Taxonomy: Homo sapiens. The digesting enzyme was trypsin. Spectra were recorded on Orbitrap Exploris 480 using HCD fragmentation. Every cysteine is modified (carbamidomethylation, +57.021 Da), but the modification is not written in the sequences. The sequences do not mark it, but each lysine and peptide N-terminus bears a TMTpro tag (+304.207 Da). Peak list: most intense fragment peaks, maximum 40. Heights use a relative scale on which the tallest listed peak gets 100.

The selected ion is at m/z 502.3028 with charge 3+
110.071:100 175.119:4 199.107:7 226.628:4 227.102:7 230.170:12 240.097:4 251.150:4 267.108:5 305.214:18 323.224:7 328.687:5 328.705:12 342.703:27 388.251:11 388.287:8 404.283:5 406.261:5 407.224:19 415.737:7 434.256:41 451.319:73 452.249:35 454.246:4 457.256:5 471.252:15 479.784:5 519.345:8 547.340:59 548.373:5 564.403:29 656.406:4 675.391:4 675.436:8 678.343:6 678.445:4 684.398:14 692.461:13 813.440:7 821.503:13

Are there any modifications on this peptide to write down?
None to report.

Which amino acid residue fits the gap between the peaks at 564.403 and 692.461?
It works out to 128.058, which fits glutamine (Q) (residue mass 128.059).

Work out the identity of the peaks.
{"451.319": "y1", "564.403": "y2", "692.461": "y3", "821.503": "y4", "479.784": "y5++", "434.256": "b1", "547.340": "b2", "684.398": "b3", "342.703": "b3++", "813.440": "b4", "407.224": "b4++", "471.252": "b5++", "675.436": "y3-NH3", "406.261": "a1", "519.345": "a2", "656.406": "a3", "251.150": "int(IH)", "267.108": "int(HE)", "110.071": "imm H", "305.214": "tag ion"}

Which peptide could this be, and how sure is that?
EIHEQLK
Estimated probability: 99%

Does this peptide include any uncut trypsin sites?
No site was missed.

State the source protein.
2'-5'-oligoadenylate synthase 2 (OAS2, P29728), residues 434 to 440.

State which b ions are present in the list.
b1, b2, b3, b4 and b5.

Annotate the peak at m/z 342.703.
Peak at m/z 342.703, assigned b3++: the first 3 residues (EIH), charge 2+.